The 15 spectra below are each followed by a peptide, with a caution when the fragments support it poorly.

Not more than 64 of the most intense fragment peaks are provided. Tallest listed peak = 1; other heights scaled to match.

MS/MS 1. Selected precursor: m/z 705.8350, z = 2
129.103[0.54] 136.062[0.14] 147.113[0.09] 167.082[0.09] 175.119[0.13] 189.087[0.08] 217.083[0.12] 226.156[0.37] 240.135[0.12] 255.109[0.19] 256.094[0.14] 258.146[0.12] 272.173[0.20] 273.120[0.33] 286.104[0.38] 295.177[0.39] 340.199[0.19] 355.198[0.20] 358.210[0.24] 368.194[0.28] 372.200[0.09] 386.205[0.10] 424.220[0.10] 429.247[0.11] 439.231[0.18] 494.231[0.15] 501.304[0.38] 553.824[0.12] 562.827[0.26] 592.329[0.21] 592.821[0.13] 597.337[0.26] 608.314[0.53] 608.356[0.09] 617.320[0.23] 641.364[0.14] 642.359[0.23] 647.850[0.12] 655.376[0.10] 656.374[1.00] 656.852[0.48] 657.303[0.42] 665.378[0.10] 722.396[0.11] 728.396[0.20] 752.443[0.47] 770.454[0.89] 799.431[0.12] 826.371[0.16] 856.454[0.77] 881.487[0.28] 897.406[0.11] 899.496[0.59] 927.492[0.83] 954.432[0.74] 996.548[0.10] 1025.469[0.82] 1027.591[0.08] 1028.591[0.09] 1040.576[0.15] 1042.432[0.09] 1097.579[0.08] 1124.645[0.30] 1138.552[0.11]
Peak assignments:
- 147.11: y(1) +K
- 501.30: y(4) +PKE
- 826.37: y(7) +SAS(ph)
- 897.41: y(8) +A
- 954.43: y(9) +G
- 1025.47: y(10) +A
- 1138.55: y(11) +I
- 273.12: b(4)
- 386.21: b(5) +I
- 129.10: y(1)-18
- 258.15: y(2)-18
- 641.36: y(6)-98
- 728.40: y(7)-98
- 799.43: y(8)-98
- 856.45: y(9)-98
- 927.49: y(10)-98
- 1040.58: y(11)-98
- 592.82: y(13)-98^2
- 255.11: b(4)-18
- 368.19: b(5)-18
- 439.23: b(6)-18
- 358.21: a(5)
- 656.85: p-98^2
- 355.20: internal-PKE
ID: GAGSIAGASAS(ph)PKEK
Chance of being right: 0.95
Also possible: none
PTMs: phosphorylation on S11

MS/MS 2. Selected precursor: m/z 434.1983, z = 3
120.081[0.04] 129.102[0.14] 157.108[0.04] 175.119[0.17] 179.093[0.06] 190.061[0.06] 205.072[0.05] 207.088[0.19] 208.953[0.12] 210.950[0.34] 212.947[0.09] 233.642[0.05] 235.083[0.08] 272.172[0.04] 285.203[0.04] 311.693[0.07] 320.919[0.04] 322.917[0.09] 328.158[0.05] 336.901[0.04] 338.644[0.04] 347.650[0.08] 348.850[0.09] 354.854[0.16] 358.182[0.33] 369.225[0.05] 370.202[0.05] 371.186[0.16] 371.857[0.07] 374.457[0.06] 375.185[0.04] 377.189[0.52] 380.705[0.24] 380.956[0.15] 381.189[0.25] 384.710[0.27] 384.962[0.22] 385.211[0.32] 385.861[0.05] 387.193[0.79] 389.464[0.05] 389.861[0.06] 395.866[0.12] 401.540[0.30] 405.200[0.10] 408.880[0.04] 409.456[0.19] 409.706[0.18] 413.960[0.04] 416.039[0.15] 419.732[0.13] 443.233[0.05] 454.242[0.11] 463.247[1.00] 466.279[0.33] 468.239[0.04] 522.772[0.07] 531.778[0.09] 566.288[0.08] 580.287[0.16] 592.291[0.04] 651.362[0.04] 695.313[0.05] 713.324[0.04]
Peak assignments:
- 175.12: y(1) +R
- 272.17: y(2) +P
- 369.23: y(3) +P
- 466.28: y(4) +P
- 233.64: y(4)^2
- 311.69: y(5)^2 +R
- 419.73: y(7)^2 +SE
- 463.25: y(8)^2 +S
- 531.78: y(9)^2 +H
- 354.85: y(9)^3
- 157.11: y(1)-18
- 454.24: y(8)-18^2
- 522.77: y(9)-18^2
- 566.29: y(10)-98^2
- 401.54: p-98^3
ID: AS(ph)HSSERPPPR
Chance of being right: 0.85
Also possible: ASHS(ph)SERPPPR [0.10]
Too few site-determining ions to place the modification firmly.
PTMs: phosphorylation on S2

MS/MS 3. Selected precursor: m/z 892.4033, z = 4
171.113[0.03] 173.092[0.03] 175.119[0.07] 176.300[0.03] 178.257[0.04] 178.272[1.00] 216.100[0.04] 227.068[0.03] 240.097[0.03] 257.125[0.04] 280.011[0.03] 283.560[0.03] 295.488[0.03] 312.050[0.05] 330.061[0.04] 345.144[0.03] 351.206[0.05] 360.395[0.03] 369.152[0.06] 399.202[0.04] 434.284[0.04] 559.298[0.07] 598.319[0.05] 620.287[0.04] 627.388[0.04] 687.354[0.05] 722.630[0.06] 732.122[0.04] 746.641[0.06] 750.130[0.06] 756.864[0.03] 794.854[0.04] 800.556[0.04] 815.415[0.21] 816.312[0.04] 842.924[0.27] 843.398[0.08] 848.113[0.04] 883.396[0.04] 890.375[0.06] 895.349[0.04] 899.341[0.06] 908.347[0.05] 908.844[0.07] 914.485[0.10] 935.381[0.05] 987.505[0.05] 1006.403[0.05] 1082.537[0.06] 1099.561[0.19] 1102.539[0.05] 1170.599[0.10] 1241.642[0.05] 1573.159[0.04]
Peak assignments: nothing assigned
ID: no reliable match

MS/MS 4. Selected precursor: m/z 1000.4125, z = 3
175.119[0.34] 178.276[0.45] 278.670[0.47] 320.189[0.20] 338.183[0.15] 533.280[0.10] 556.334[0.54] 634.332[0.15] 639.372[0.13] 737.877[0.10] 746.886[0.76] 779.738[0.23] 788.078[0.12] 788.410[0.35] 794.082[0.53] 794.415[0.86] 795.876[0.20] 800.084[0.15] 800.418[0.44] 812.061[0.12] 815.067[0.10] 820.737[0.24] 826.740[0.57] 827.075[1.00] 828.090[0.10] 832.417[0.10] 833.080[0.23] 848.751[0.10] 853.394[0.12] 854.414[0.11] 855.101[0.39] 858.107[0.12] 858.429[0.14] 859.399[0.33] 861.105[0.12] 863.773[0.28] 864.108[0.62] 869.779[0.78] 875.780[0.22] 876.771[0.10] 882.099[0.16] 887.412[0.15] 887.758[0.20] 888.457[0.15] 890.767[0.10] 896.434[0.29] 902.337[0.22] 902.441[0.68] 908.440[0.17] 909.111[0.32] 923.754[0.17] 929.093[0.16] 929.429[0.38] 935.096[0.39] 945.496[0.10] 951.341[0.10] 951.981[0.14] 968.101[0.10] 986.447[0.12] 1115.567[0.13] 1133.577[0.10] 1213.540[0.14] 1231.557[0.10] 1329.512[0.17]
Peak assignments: nothing assigned
ID: unidentified

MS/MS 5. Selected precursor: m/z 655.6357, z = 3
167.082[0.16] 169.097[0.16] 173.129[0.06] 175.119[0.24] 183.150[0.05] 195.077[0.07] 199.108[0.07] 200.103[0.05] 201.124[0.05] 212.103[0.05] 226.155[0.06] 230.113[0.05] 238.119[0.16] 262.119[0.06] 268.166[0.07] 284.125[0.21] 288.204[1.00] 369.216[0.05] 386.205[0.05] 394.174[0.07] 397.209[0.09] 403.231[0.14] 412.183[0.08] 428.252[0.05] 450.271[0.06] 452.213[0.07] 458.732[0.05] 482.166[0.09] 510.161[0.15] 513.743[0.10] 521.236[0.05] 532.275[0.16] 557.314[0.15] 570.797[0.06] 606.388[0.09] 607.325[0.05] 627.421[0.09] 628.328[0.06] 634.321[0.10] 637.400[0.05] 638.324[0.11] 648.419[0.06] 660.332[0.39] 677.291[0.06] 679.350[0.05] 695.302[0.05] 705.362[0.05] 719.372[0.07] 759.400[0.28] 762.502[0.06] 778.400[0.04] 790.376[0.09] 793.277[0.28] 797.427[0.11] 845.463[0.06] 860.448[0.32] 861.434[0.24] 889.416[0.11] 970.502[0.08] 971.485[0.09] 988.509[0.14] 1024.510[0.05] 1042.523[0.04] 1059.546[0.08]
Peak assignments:
- 175.12: y(1) +R
- 288.20: y(2) +L
- 403.23: y(3) +D
- 532.28: y(4) +E
- 660.33: y(5) +Q
- 759.40: y(6) +V
- 860.45: y(7) +T
- 988.51: y(8) +Q
- 1059.55: y(9) +A
- 510.16: b(5)
- 793.28: b(8) +PAD
- 386.21: y(3)-17
- 970.50: y(8)-18
- 971.49: y(8)-17
- 1042.52: y(9)-17
- 719.37: y(13)-18^2
- 412.18: b(5)-98
- 695.30: b(8)-98
- 482.17: a(5)
- 169.10: internal-PA
- 173.13: internal-TV-28
- 200.10: internal-AQ
- 201.12: internal-TV
- 212.10: internal-QT-18
- 230.11: internal-QT
- 284.13: internal-PAD
- 397.21: internal-PADI
- 452.21: internal-PAPAD
ID: SSS(ph)PAPADIAQTVQEDLR
Chance of being right: 0.55
Also possible: SS(ph)SPAPADIAQTVQEDLR [0.20]; S(ph)SSPAPADIAQTVQEDLR [0.20]
Too few site-determining ions to place the modification firmly.

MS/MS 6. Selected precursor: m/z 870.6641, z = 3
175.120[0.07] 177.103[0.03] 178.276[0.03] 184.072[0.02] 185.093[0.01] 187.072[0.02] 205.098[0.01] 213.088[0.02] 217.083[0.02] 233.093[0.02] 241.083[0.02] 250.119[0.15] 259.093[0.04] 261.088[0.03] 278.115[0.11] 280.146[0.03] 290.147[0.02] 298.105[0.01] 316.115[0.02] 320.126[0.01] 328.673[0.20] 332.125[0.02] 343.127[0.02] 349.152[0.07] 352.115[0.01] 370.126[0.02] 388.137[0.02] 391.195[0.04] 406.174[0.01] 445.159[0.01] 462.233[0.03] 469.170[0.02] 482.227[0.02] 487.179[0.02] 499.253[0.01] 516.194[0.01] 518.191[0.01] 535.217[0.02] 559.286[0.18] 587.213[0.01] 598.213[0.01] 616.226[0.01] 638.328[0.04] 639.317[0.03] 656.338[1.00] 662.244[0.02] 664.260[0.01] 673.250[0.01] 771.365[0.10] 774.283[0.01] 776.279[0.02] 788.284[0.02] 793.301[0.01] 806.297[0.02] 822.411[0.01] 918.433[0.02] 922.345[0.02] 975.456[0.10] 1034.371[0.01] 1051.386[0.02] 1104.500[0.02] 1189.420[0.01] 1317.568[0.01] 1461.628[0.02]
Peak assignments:
- 175.12: y(1) +R
- 290.15: y(2) +D
- 391.20: y(3) +T
- 462.23: y(4) +A
- 559.29: y(5) +P
- 280.15: y(5)^2
- 656.34: y(6) +P
- 328.67: y(6)^2
- 771.37: y(7) +D
- 918.43: y(8) +F
- 975.46: y(9) +G
- 1104.50: y(10) +E
- 278.12: b(2) +NY
- 349.15: b(3) +A
- 406.17: b(4) +G
- 535.22: b(5) +E
- 664.26: b(6) +E
- 793.30: b(7) +E
- 922.35: b(8) +E
- 1051.39: b(9) +E
- 638.33: y(6)-18
- 639.32: y(6)-17
- 1317.57: y(13)-98
- 1461.63: y(15)-98
- 261.09: b(2)-17
- 332.13: b(3)-17
- 518.19: b(5)-17
- 776.28: b(7)-17
- 1034.37: b(9)-17
- 250.12: a(2)
- 177.10: internal-GF-28
- 185.09: internal-DP-28
- 187.07: internal-GE
- 205.10: internal-GF
- 213.09: internal-DP
- 217.08: internal-TD
- 241.08: internal-EE-18
- 259.09: internal-EE
- 298.11: internal-GEE-18
- 316.12: internal-GEE
- 320.13: internal-GFD
- 370.13: internal-EEE-18
- 388.14: internal-EEE
- 445.16: internal-GEEE
- 482.23: internal-PPATD
ID: NYAGEEEEEGSGSS(ph)EGFDPPATDR
Chance of being right: 0.45
Also possible: NYAGEEEEEGSGS(ph)SEGFDPPATDR [0.40]; NYAGEEEEEGS(ph)GSSEGFDPPATDR [0.15]
Too few site-determining ions to place the modification firmly.

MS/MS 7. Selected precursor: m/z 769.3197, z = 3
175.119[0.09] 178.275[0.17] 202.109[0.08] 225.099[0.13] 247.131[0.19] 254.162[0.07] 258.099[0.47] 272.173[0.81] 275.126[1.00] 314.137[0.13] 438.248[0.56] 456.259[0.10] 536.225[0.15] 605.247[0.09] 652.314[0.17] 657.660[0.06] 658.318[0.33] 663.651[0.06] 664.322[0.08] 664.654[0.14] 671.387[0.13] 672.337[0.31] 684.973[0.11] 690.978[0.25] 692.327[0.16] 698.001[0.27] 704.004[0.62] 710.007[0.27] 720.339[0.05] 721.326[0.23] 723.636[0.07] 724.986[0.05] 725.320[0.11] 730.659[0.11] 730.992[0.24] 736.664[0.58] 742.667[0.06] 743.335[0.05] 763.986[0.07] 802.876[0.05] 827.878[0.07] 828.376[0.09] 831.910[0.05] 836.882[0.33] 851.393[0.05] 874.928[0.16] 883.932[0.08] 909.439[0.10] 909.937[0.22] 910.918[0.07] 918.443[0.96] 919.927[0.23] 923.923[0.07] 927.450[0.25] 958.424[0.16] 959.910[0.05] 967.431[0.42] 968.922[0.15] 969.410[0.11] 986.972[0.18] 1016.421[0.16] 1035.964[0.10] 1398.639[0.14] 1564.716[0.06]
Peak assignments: nothing assigned
ID: no confident match

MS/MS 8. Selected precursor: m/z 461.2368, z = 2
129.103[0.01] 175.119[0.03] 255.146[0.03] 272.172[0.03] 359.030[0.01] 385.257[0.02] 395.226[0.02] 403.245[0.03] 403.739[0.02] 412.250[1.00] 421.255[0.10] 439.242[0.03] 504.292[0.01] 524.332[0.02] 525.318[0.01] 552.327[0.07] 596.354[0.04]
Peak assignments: nothing assigned
ID: no confident match

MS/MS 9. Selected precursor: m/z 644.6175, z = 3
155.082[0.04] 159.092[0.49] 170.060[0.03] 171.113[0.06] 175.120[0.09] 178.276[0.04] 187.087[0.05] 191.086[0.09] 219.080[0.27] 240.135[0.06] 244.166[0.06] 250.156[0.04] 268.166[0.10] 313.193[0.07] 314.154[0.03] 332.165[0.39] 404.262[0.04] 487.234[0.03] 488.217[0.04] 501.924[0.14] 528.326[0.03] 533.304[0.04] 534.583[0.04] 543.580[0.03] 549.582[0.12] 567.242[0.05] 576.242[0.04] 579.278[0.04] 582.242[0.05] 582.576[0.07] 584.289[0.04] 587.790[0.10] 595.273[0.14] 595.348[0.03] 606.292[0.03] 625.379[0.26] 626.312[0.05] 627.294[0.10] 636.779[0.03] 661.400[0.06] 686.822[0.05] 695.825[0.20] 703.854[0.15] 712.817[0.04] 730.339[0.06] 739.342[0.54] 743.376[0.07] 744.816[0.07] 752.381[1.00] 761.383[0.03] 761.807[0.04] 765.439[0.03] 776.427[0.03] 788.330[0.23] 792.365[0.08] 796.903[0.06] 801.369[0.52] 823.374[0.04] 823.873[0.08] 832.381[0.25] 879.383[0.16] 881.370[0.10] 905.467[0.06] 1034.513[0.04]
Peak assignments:
- 175.12: y(1) +R
- 404.26: y(3) +TK
- 533.30: y(4) +E
- 661.40: y(5) +K
- 776.43: y(6) +D
- 905.47: y(7) +E
- 1034.51: y(8) +E
- 636.78: y(10)^2 +S(ph)A
- 744.82: y(12)^2 +TD
- 788.33: y(13)^2 +S
- 881.37: y(14)^2 +W
- 171.11: b(2) +GL
- 587.79: y(10)-98^2
- 695.83: y(12)-98^2
- 739.34: y(13)-98^2
- 832.38: y(14)-98^2
- 159.09: W immonium
ID: GLWSTDS(ph)AEEDKETKR
Chance of being right: 0.98
Also possible: none
PTMs: phosphorylation on S7

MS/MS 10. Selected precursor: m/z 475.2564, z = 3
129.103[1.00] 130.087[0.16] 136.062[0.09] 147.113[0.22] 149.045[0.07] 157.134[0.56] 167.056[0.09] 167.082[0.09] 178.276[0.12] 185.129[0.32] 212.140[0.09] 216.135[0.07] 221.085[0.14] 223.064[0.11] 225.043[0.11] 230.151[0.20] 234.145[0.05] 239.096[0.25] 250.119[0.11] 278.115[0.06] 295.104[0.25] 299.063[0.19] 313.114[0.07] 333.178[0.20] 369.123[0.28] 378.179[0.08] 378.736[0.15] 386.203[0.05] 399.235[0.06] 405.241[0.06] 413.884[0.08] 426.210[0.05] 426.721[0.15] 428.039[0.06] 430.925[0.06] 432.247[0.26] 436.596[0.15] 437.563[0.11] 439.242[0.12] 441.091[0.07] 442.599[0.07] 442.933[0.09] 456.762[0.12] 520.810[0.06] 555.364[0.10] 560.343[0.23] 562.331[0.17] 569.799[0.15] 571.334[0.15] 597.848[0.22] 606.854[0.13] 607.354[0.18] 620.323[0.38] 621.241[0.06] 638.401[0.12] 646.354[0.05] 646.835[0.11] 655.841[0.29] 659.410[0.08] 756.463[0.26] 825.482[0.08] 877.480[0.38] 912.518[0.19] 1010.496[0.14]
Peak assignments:
- 147.11: y(1) +K
- 333.18: y(3) +GE
- 432.25: y(4) +V
- 560.34: y(5) +K
- 659.41: y(6) +V
- 756.46: y(7) +P
- 378.74: y(7)^2
- 1010.50: y(9) +SS(ph)
- 569.80: y(10)^2 +K
- 620.32: y(11)^2 +T
- 413.88: y(11)^3
- 655.84: y(12)^2 +A
- 437.56: y(12)^3
- 185.13: b(2) +LA
- 129.10: y(1)-18
- 130.09: y(1)-17
- 825.48: y(8)-98
- 912.52: y(9)-98
- 456.76: y(9)-98^2
- 520.81: y(10)-98^2
- 571.33: y(11)-98^2
- 606.85: y(12)-98^2
- 646.84: y(12)-18^2
- 157.13: a(2)
- 442.60: p-98^3
- 212.14: internal-TK-18
- 216.14: internal-KS
- 230.15: internal-TK
- 442.93: p-98^3+i
- 607.35: y(12)-98^2+i
ID: LATKSS(ph)PVKVGEK
Chance of being right: 0.90
Also possible: LATKS(ph)SPVKVGEK [0.05]
Too few site-determining ions to place the modification firmly.
PTMs: phosphorylation on S6

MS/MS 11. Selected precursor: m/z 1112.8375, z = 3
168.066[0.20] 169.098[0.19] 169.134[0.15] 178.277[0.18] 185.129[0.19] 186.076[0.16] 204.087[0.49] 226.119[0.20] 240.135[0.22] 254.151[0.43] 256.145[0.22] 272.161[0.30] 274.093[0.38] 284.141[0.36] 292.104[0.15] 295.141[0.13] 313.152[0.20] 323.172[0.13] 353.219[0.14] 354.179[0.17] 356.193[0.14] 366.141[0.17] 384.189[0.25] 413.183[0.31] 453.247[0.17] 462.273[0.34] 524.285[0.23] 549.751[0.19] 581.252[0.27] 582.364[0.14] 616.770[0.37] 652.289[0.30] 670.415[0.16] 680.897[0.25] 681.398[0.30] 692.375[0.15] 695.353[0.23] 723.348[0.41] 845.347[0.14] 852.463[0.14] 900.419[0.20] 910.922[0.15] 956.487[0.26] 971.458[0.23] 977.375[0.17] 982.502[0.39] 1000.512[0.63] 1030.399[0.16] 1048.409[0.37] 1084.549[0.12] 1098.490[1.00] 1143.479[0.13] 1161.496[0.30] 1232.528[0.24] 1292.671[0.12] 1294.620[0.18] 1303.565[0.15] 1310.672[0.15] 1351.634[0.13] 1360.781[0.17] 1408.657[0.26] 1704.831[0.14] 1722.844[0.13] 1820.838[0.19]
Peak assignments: nothing assigned
ID: unassigned

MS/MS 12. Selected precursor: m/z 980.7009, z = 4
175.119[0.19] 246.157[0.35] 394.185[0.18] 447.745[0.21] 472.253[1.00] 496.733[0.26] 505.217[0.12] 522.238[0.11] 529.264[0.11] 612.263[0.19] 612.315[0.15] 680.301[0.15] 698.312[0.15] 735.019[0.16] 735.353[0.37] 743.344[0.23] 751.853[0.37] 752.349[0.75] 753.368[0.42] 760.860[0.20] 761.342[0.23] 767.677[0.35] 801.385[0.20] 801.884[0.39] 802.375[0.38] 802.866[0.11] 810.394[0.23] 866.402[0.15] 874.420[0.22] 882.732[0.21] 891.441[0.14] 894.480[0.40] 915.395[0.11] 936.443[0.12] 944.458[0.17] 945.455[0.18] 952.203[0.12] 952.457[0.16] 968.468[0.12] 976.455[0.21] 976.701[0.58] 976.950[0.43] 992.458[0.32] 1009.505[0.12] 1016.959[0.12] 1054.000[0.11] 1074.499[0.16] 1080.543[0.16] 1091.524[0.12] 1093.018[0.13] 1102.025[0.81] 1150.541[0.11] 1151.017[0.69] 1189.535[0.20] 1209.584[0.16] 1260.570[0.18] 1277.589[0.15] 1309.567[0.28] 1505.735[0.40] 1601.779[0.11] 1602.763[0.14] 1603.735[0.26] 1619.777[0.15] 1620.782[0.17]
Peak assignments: nothing assigned
ID: unidentified

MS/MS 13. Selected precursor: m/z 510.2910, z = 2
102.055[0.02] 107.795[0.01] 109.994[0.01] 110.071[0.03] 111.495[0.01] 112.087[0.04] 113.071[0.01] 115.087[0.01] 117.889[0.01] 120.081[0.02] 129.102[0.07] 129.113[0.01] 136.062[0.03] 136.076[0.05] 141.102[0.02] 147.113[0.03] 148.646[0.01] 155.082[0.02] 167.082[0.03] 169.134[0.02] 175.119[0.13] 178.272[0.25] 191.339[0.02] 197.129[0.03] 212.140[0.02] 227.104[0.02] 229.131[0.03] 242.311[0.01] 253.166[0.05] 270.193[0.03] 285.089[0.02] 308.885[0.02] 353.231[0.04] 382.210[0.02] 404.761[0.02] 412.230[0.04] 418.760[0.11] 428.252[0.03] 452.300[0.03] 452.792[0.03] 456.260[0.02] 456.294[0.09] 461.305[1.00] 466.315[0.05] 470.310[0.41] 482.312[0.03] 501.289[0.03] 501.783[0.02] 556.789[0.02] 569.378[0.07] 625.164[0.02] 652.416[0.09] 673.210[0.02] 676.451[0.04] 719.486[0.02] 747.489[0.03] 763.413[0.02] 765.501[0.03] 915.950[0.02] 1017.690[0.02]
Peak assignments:
- 175.12: y(1) +R
- 456.29: y(4) +PLA
- 569.38: y(5) +L
- 270.19: b(2) +IR
- 229.13: y(2)-17
- 652.42: y(6)-98
- 404.76: y(7)-98^2
- 253.17: b(2)-17
- 353.23: b(3)-98
- 466.32: b(4)-98
- 676.45: b(6)-98
- 747.49: b(7)-98
- 461.31: p-98^2
- 501.29: p-18^2
- 501.78: p-17^2
- 112.09: R-17 immonium
- 129.11: R immonium
ID: IRT(ph)LPLAR
Chance of being right: 0.99
Also possible: none
PTMs: phosphorylation on T3

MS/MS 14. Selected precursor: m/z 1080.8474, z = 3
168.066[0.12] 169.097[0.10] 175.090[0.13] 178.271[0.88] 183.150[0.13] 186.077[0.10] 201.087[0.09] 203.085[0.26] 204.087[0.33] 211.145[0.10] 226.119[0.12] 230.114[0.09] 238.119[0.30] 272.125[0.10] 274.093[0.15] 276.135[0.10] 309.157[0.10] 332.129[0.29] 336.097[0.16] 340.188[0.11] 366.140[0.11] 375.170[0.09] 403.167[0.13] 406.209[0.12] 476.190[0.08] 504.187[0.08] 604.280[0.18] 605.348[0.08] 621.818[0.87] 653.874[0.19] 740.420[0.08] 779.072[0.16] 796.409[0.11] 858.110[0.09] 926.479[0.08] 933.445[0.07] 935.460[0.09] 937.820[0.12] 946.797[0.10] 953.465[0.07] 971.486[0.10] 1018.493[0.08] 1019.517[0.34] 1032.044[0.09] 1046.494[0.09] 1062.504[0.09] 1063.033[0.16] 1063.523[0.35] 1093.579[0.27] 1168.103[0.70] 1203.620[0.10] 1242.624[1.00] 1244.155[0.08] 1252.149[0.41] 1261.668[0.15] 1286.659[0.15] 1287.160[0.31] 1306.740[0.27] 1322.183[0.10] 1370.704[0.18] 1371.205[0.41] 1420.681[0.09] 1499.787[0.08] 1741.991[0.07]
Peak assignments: nothing assigned
ID: unassigned

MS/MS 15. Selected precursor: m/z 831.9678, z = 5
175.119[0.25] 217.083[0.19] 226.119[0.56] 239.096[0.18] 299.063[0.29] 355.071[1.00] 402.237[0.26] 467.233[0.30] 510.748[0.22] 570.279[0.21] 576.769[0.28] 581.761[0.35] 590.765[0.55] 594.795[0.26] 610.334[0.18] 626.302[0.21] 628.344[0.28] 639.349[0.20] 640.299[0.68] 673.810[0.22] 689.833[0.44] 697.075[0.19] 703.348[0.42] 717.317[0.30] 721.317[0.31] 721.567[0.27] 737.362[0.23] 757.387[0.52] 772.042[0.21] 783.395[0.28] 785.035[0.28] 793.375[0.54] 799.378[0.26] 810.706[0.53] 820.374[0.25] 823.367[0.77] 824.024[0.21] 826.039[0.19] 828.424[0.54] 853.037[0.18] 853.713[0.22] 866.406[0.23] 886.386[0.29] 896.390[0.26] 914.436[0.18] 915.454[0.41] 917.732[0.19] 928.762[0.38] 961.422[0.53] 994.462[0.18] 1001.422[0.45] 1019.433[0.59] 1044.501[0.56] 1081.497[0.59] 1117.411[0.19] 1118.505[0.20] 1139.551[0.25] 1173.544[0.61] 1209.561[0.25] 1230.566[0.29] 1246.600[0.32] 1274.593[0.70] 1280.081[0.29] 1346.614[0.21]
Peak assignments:
- 175.12: y(1) +R
- 226.12: y(3)^2 +FE
- 737.36: y(6) +ASQ
- 866.41: y(7) +E
- 994.46: y(8) +Q
- 1081.50: y(9) +S
- 1209.56: y(10) +Q
- 1346.61: y(11) +H
- 673.81: y(11)^2
- 823.37: y(14)^2 +PSD
- 886.39: y(24)^3
- 961.42: y(26)^3 +PQ
- 217.08: b(2) +TD
- 628.34: b(6)
- 757.39: b(7) +E
- 828.42: b(8) +A
- 915.45: b(9) +S
- 1044.50: b(10) +E
- 1173.54: b(11) +E
- 1274.59: b(12) +T
- 1280.08: y(24)-98^2
- 610.33: b(6)-18
- 1246.60: a(12)
ID: TDRVGVEASEETPQTSS(ph)SSARPGTPSDHQSQEASQFER
Chance of being right: 0.20
Also possible: TDRVGVEASEETPQTS(ph)SSSARPGTPSDHQSQEASQFER [0.20]; TDRVGVEASEETPQTSSS(ph)SARPGTPSDHQSQEASQFER [0.15]; TDRVGVEASEETPQTSSSSARPGT(ph)PSDHQSQEASQFER [0.15]
Too few site-determining ions to place the modification firmly.

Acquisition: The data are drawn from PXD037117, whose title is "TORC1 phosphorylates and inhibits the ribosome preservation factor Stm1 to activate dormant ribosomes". Organisms in this study: Saccharomyces cerevisiae and Homo sapiens. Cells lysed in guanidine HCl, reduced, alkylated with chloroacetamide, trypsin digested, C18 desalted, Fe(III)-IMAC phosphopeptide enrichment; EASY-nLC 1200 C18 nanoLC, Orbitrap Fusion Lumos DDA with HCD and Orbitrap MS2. Tandem mass spectra were obtained on Orbitrap Fusion Lumos.